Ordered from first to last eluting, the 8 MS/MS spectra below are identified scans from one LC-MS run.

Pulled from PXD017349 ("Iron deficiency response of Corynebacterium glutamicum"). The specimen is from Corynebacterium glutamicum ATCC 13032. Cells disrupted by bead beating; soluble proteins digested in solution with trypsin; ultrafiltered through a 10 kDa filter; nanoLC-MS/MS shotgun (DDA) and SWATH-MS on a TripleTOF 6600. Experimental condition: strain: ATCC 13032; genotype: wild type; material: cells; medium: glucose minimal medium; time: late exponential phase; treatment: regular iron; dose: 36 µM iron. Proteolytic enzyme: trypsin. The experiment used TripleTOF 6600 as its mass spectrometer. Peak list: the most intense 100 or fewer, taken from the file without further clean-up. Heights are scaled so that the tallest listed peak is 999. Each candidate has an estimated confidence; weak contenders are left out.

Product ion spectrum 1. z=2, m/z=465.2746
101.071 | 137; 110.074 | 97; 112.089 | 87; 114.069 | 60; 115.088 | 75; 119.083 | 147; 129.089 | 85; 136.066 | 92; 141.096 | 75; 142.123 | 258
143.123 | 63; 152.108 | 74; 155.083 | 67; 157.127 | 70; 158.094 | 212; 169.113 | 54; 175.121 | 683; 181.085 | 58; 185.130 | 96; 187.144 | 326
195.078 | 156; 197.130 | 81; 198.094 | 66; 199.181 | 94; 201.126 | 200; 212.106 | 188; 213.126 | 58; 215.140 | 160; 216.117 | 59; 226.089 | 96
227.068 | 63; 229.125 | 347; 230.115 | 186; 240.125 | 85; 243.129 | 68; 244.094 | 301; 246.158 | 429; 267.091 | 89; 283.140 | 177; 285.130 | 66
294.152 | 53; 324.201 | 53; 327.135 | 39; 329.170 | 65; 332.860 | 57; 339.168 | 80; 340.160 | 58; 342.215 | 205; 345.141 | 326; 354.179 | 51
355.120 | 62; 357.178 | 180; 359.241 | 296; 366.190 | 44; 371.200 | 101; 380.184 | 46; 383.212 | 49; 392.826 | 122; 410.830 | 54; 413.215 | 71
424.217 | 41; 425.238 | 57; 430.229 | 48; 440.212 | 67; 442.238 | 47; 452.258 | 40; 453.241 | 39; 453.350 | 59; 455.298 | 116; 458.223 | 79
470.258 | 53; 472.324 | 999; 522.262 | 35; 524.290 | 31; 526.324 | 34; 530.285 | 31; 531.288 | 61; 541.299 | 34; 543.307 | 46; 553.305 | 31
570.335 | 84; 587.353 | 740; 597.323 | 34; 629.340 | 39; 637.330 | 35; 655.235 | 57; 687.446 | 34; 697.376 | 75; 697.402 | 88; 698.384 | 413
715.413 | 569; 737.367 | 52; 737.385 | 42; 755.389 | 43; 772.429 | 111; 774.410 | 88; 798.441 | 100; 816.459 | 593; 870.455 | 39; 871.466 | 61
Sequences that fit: {"ITQDLLAR": "very high"}
Error: +0.5 ppm
Cleavages seen: 7 of 7
Measured neutral mass: 928.535 Da
What each peak is:
101.071 imm(Q)
112.089 imm(R-NH3)
158.094 y1-NH3
175.121 y1
185.130 int(LA)
187.144 a2
197.130 b2-H2O
212.106 int(TQ-H2O)
215.140 b2
230.115 int(TQ)
244.094 int(QD)
246.158 y2
342.215 y3-NH3
345.141 int(TQD)
357.178 int(QDL)
359.241 y3
430.229 a4
440.212 b4-H2O
455.298 y4-NH3
458.223 b4
472.324 y4
553.305 b5-H2O
587.353 y5
697.402 y6-H2O
698.384 y6-NH3
715.413 y6
798.441 y7-H2O
816.459 y7

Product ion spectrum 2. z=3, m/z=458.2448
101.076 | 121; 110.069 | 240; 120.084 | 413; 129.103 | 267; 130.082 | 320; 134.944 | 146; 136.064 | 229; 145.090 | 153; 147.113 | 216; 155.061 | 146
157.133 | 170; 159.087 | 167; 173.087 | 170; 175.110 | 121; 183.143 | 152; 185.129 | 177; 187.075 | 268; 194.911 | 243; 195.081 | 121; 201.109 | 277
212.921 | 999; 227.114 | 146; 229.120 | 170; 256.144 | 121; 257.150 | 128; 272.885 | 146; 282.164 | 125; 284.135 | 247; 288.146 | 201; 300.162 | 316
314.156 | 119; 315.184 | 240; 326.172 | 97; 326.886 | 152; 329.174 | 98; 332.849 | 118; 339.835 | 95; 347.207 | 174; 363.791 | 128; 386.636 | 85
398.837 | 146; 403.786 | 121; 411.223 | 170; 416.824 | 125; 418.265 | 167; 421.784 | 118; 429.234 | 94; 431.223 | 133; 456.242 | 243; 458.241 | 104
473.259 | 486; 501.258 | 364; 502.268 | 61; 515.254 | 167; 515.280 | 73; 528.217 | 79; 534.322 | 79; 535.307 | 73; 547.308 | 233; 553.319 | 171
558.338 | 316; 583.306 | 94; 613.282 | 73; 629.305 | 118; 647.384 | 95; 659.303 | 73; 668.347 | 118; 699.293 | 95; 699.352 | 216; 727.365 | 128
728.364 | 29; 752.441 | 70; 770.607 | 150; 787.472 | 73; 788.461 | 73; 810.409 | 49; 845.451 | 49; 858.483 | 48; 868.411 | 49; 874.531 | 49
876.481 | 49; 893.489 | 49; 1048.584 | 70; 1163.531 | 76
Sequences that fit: {"TRGWPEVEASLK": "high"}
Error: -1.5 ppm
Cleavages seen: 4 of 11
Measured neutral mass: 1371.713 Da
What each peak is:
129.103 y1-H2O
147.113 y1
418.265 y4
473.259 a4
501.258 b4
547.308 y5

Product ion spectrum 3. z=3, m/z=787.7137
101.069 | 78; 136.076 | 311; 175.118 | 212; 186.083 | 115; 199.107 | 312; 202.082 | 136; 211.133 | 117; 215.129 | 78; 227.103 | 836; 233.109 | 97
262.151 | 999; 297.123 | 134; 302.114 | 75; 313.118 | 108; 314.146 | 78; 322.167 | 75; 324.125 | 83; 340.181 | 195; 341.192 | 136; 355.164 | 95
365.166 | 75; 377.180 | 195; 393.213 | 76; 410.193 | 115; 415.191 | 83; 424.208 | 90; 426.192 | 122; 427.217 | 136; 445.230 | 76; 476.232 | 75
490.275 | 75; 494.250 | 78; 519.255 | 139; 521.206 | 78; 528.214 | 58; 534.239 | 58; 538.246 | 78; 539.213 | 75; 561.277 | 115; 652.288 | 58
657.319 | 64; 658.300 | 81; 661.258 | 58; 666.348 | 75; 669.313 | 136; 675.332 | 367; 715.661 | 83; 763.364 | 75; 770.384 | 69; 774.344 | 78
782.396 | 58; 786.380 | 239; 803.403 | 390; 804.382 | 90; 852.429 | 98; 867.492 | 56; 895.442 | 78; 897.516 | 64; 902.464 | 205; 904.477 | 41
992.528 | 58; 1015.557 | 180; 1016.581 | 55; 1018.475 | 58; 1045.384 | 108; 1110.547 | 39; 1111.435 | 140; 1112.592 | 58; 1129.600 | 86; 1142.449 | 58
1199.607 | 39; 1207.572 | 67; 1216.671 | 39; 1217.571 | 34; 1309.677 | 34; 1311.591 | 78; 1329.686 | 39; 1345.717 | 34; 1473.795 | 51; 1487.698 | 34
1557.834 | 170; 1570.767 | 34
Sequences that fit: {"YSSNPEIPEQSNLVQNAIDSR": "high"}
Error: -2.2 ppm
Cleavages seen: 9 of 20
Measured neutral mass: 2360.119 Da
What each peak is:
136.076 imm(Y)
175.118 y1
262.151 y2
314.146 int(QNA)
355.164 int(PEQ)
377.180 y3
657.319 y6-H2O
661.258 b6-NH3
675.332 y6
774.344 b7-NH3
803.403 y7
902.464 y8
1015.557 y9
1129.600 y10
1199.607 y11-NH3
1570.767 y14

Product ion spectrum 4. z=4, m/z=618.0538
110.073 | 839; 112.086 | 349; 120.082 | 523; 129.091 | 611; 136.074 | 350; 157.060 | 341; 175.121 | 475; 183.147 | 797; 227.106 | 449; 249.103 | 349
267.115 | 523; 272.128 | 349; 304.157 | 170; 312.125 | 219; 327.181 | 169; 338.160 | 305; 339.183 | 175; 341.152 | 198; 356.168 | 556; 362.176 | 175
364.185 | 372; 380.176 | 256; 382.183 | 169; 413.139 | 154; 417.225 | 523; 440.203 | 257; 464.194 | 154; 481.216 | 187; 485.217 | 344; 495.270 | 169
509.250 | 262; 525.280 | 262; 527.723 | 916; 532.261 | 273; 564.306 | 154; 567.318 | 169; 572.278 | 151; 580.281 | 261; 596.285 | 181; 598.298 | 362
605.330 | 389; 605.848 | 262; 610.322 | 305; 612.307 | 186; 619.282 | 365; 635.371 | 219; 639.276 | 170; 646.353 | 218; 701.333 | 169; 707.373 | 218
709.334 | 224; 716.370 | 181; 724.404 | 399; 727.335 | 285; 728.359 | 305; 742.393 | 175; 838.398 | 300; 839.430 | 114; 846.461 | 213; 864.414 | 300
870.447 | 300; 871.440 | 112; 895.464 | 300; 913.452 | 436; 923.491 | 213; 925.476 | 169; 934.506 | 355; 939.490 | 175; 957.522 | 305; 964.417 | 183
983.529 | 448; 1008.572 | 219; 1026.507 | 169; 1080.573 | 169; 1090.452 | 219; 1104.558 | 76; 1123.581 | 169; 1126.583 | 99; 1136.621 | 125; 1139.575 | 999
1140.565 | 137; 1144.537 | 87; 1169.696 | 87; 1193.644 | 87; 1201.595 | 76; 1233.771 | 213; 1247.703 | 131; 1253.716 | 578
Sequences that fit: {"FAHELEEASSDLPIELRDNQR": "high"}
Error: -2.9 ppm
Cleavages seen: 8 of 20
Measured neutral mass: 2468.186 Da
What each peak is:
110.073 imm(H)
112.086 imm(R-NH3)
120.082 imm(F)
175.121 y1
338.160 b3-H2O
356.168 b3
417.225 y3
485.217 b4
532.261 y4
580.281 b5-H2O
598.298 b5
709.334 b6-H2O
724.404 int(PIELRD)
727.335 b6
913.452 y7-NH3
1123.581 y9-NH3
1253.716 y10

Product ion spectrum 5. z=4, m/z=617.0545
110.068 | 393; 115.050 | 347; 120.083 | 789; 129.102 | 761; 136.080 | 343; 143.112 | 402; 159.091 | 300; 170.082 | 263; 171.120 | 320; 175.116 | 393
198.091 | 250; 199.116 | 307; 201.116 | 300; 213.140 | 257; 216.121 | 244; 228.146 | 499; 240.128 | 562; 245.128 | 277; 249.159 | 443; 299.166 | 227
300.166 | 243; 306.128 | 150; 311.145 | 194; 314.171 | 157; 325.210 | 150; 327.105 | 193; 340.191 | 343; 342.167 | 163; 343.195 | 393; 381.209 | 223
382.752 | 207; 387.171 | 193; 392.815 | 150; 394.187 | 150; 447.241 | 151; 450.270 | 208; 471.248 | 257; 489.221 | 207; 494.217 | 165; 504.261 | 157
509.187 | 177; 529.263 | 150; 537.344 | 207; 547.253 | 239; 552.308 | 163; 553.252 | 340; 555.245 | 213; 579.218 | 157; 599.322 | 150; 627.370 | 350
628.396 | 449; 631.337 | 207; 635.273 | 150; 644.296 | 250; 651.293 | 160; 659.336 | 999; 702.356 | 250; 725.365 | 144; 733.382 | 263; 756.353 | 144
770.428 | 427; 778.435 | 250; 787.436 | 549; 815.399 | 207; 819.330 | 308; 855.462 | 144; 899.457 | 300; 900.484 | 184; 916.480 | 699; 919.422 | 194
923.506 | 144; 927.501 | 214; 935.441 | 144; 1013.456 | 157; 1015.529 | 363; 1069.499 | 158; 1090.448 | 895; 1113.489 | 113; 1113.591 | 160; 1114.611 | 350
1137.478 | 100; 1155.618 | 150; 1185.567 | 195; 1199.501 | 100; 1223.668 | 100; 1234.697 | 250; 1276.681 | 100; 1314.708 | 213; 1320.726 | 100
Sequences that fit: {"GGTSGPNHDAASVEAVVEKLGENAR": "high"}
Error: -2.2 ppm
Cleavages seen: 9 of 24
Measured neutral mass: 2464.189 Da
What each peak is:
110.068 imm(H)
115.050 b2
175.116 y1
198.091 b3-H2O
228.146 y2-H2O
245.128 y4 2+
659.336 y6
770.428 y7-NH3
787.436 y7
899.457 y8-NH3
916.480 y8
1015.529 y9
1114.611 y10
1314.708 y12

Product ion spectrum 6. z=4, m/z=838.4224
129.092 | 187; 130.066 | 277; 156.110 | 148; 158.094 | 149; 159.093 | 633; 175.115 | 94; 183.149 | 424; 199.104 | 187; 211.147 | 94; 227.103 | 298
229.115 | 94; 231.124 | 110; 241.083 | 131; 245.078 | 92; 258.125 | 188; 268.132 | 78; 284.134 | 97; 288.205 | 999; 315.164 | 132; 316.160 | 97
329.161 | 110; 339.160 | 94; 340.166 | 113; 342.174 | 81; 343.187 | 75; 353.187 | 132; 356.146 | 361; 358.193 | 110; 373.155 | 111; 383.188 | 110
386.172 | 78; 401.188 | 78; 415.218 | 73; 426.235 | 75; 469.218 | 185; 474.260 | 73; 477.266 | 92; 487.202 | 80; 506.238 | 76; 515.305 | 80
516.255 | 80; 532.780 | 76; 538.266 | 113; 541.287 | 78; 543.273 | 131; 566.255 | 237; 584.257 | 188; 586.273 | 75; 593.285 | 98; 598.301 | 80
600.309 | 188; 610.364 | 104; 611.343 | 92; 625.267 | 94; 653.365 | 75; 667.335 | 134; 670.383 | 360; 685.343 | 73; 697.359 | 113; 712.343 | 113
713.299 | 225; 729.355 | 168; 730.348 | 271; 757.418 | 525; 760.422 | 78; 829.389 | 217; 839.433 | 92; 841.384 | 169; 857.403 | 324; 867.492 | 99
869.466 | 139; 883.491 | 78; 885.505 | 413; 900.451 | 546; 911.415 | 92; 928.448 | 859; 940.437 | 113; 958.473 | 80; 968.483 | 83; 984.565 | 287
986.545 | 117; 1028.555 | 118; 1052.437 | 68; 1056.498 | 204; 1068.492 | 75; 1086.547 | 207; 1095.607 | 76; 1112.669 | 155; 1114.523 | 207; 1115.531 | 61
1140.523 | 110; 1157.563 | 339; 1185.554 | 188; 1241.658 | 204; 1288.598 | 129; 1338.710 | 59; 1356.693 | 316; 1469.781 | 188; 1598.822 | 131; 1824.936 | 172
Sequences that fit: {"TGREVGEQAWAMPLPEELDEQVKSPVADLR": "very high"}
Error: -0.2 ppm
Cleavages seen: 19 of 29
Measured neutral mass: 3349.660 Da
What each peak is:
158.094 b3 2+
159.093 imm(W)
175.115 y1
288.205 y2
329.161 int(AWA)
356.146 int(PEE)
383.188 int(PVAD)
474.260 y4
487.202 int(EELD)
584.257 int(PEELD)
593.285 b11 2+
600.309 b6
653.365 y6-NH3
670.383 y6
713.299 int(PEELDE)
729.355 b7
757.418 y7
857.403 b8
867.492 y8-H2O
885.505 y8
900.451 a9
911.415 b9-NH3
928.448 b9
984.565 y9
1095.607 y10-NH3
1114.523 b10
1115.531 b10 isotope
1157.563 a11
1185.554 b11
1241.658 y11
1288.598 b23-H2O 2+
1338.710 y12-H2O
1356.693 y12
1469.781 y13
1598.822 y14
1824.936 y16

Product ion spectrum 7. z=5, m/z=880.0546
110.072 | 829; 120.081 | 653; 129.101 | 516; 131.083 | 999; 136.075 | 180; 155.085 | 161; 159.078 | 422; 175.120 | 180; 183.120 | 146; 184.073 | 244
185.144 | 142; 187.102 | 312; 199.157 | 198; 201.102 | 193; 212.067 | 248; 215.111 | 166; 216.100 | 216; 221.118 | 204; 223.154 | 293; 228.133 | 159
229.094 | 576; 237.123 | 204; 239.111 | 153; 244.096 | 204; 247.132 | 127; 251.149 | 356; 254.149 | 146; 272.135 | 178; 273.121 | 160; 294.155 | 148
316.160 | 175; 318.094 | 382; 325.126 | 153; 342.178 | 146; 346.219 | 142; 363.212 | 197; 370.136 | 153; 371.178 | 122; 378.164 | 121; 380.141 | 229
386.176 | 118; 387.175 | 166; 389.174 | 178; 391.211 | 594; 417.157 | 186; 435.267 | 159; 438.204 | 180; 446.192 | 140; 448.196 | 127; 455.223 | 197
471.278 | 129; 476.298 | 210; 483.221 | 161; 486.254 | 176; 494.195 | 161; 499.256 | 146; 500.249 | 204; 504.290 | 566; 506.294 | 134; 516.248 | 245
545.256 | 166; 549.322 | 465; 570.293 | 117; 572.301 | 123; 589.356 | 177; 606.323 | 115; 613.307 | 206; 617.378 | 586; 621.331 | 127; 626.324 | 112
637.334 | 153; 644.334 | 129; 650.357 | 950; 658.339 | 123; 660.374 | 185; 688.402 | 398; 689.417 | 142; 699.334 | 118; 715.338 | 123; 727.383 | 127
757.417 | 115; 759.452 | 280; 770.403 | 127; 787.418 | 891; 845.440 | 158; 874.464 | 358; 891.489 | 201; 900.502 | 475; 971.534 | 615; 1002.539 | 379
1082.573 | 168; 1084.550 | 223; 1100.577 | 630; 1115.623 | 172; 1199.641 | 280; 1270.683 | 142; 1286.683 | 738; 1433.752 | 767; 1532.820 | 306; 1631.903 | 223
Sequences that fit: {"SANNLPGVHILAADQLNTYDVLKSDDVVFSVEALHTFINR": "high"}
Error: -3.0 ppm
Cleavages seen: 16 of 39
Measured neutral mass: 4395.237 Da
What each peak is:
110.072 imm(H)
120.081 imm(F)
131.083 a2
136.075 imm(Y)
159.078 b2
175.120 y1
223.154 int(HI-CO)
228.133 int(NL)
229.094 int(NN)
251.149 int(HI)
254.149 int(PGV)
272.135 y2-NH3
273.121 b3
294.155 int(GVH)
318.094 int(SDD)
342.178 int(NNL)
370.136 b4-NH3
378.164 int(YDV)
391.211 int(PGVH)
483.221 b5-NH3
500.249 b5
504.290 int(PGVHI)
549.322 y4
617.378 int(PGVHIL)
621.331 y16 3+
650.357 y5
770.403 y6-NH3
787.418 y6
900.502 y7
971.534 y8
1082.573 y9-H2O
1100.577 y9
1199.641 y10
1286.683 y11
1433.752 y12
1532.820 y13
1631.903 y14

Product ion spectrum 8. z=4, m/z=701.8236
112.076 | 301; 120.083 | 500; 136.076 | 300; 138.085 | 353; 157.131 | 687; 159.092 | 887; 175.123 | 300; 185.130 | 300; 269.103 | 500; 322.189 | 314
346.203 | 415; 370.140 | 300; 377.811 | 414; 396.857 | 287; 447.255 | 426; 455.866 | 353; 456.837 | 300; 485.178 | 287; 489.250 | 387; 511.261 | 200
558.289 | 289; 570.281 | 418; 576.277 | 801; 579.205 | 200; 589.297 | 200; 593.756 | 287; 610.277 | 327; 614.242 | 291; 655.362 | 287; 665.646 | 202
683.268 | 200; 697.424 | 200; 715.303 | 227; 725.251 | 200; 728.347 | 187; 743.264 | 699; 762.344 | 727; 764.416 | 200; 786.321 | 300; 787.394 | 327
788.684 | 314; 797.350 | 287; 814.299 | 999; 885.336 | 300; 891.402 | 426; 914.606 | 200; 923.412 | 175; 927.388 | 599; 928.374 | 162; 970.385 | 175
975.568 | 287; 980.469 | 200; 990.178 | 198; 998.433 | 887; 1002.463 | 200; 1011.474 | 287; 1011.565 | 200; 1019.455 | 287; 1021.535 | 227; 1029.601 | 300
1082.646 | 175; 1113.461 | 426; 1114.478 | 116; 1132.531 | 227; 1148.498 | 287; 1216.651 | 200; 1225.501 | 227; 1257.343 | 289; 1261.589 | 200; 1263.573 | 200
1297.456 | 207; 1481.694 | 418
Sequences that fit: {"MHSEEEALAIVDAFLEQEWSNAER": "very high"}
Error: -3.8 ppm
Cleavages seen: 13 of 23
Measured neutral mass: 2803.265 Da
What each peak is:
120.083 imm(F)
159.092 imm(W)
269.103 b2
485.178 b4
489.250 y4
576.277 y5
725.251 b6-H2O
743.264 b6
762.344 y6
814.299 b7
891.402 y7
927.388 b8
998.433 b9
1019.455 y8
1148.498 y9
1261.589 y10